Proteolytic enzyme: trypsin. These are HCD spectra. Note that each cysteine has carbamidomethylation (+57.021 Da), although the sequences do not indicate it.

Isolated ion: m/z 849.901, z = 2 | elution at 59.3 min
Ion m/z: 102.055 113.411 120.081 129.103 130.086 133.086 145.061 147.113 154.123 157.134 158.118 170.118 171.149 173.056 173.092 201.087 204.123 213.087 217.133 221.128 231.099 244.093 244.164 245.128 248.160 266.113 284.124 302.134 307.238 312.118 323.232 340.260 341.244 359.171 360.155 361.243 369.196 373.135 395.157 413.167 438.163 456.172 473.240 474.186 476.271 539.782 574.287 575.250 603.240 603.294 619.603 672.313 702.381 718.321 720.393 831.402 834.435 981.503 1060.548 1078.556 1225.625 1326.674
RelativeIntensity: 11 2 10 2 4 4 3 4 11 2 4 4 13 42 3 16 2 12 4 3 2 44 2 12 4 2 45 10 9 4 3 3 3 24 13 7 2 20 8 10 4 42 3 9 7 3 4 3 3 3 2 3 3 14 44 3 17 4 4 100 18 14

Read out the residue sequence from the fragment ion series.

The precursor appears at m/z 849.901 with charge 2+; its neutral mass is 1697.787 Da.

y series | from C-terminus | start H2O + H+ (19.018):
y1 147.113: +128.095 = K
y2 248.160: +101.047 = T
y3 361.243: +113.083 = L/I
y4 476.271: +115.028 = D
y6 720.393: +244.122 = a gap, perhaps F + P, or L/I + M
y7 834.435: +114.042 = N
y8 981.503: +147.068 = F
y9 1078.556: +97.053 = P
y10 1225.625: +147.069 = F
y11 1326.674: +101.049 = T
From: last y ion; to: whole peptide (MH+); difference: 372.12 = an open gap

For the b series, read from the N-terminus and start from a proton (1.007):
b(n) 173.056: +172.049 = a gap, perhaps D + G
b(n) 244.093: +71.037 = A
b(n) 373.135: +129.042 = E
b(n) 474.186: +101.051 = T

From these steps alone: (172.049 Da)AETFPFN(244.122 Da)DLTK. Any L could be I.

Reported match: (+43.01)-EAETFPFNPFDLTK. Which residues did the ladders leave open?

172.049 = (+43.01)-E (calculated 172.048)
244.122 = PF (calculated 244.121)
Calculated mass 1697.794 Da; observed 1697.787 Da.

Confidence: good
Ions assigned: 147.113 y1+ | 248.160 y2+ | 361.243 y3+ | 476.271 y4+ | 720.393 y6+ | 834.435 y7+ | 981.503 y8+ | 1078.556 y9+ | 539.782 y9++ | 1225.625 y10+ | 1326.674 y11+ | 173.056 b1+ | 244.093 b2+ | 373.135 b3+ | 474.186 b4+ | 129.103 y1-H2O+ | 130.086 y1-NH3+ | 702.381 y6-H2O+ | 1060.548 y9-H2O+ | 456.172 b4-H2O+ | 603.240 b5-H2O+ | 145.061 a1+ | 173.092 int(AE-CO) | 201.087 int(AE) | 213.087 int(ET-H2O) | 217.133 int(FP-CO) | 231.099 int(ET) | 245.128 int(FP) | 284.124 int(AET-H2O) | 302.134 int(AET) | 359.171 int(PFN) | 360.155 int(PFD) | 473.240 int(PFDL) | 574.287 int(PFDLT) | 603.294 int(PFNPF) | 718.321 int(PFNPFD) | 102.055 imm E | 120.081 imm F